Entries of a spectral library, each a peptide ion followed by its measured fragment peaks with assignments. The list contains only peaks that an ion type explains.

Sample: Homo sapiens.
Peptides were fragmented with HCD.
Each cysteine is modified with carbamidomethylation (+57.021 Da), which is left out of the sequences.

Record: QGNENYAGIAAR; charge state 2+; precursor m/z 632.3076
101.07=12 (a1)
158.09=11 (a2)
168.08=15 (b2-H2O)
169.06=10 (b2-NH3)
175.12=31 (y1)
186.09=12 (b2)
226.08=11 (internal-NE-H2O)
244.09=40 (internal-NE)
283.10=35 (b3-NH3)
317.19=46 (y3)
430.28=11 (y4)
487.30=74 (y5)
526.19=12 (b5-NH3)
558.34=80 (y6)
623.30=100 (precursor-H2O^2)
689.25=16 (b6-NH3)
721.40=45 (y7)
835.44=38 (y8)
ID confidence: 0.99

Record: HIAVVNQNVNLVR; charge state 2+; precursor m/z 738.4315
110.07=29 (immonium H)
175.12=9 (y1)
185.13=1 (internal-IA)
223.16=92 (a2)
251.15=69 (b2)
274.19=2 (y2)
304.18=21 (b3-H2O)
322.19=17 (b3)
393.26=8 (a4)
421.26=17 (b4)
501.32=2 (y4)
520.33=8 (b5)
714.43=4 (y6)
729.92=9 (precursor-NH3^2)
842.49=8 (y7)
956.53=24 (y8)
1055.60=31 (y9)
1154.67=22 (y10)
1225.71=100 (y11)
1338.80=11 (y12)
1339.79=11 (y12 13C)
ID confidence: 0.99

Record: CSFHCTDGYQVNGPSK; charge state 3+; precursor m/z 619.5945
129.10=37 (y1-H2O)
133.04=15 (a1)
136.08=100 (immonium Y)
147.11=18 (y1)
185.09=17 (internal-PS)
200.14=39 (internal-QV-CO)
228.13=15 (internal-QV)
331.20=24 (y3)
388.22=49 (y4)
485.23=27 (y5-NH3)
502.26=72 (y5)
532.20=20 (b4)
601.33=81 (y6)
712.36=61 (y7-NH3)
729.39=46 (y7)
965.32=61 (b8)
1128.39=21 (b9)
ID confidence: 0.99

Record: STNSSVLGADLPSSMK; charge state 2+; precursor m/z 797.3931
129.10=26 (y1-H2O)
147.11=14 (y1)
171.08=6 (b2-H2O)
189.09=11 (b2)
202.08=9 (internal-NS)
285.12=10 (b3-H2O)
357.18=5 (internal-LGAD)
372.15=11 (b4-H2O)
459.18=11 (b5-H2O)
549.27=68 (y5)
558.25=16 (b6-H2O)
662.35=30 (y6)
689.35=10 (b7)
777.38=20 (y7)
848.42=17 (y8)
905.44=100 (y9)
1018.53=74 (y10)
1117.59=22 (y11)
1204.62=11 (y12)
ID confidence: 0.99